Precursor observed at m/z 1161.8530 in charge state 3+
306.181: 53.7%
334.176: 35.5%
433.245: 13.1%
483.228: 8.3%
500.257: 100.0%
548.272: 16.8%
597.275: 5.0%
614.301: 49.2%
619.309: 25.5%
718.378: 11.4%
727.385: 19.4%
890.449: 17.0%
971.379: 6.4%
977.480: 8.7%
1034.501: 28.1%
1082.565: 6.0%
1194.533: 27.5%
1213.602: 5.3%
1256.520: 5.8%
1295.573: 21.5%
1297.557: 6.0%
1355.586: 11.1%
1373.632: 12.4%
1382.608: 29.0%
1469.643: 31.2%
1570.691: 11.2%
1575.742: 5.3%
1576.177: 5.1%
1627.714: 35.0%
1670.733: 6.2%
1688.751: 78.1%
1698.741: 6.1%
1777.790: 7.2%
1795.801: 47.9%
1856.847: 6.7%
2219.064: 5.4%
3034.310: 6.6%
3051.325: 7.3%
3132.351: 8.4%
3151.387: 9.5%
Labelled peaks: 306.181 (a2) | 334.176 (b2) | 433.245 (b3) | 483.228 (y4-NH3) | 500.257 (y4) | 548.272 (b4) | 597.275 (y5-NH3) | 614.301 (y5) | 619.309 (b5) | 718.378 (b6) | 727.385 (y6) | 890.449 (y7) | 977.480 (y8) | 1034.501 (y9) | 1082.565 (b9) | 1194.533 (y10) | 1213.602 (b10) | 1295.573 (y11) | 1297.557 (b25++) | 1373.632 (b11) | 1382.608 (y12) | 1469.643 (y13) | 1570.691 (y14) | 1627.714 (y15) | 1670.733 (b15-H2O) | 1688.751 (b15) | 1698.741 (y16) | 1777.790 (y17-H2O) | 1795.801 (y17) | 1856.847 (b17) | 3051.325 (y29) | 3132.351 (y30-H2O)
Peptide: [Carbamidomethyl]-IYVDAVINHMC[Carbamidomethyl]GSGNPAGTSSTC[Carbamidomethyl]GSYLNPNNR
Est. probability: 0.65
Precursor neutral mass: 3482.537 Da

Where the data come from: The sample comes from Mus musculus. Recorded for this sample: strain: NOD; material: pancreatic islets. The protease used was trypsin. Data were collected on timsTOF. The peak lists were processed by MaxQuant, which moves fragments of known charge to their 1+ m/z.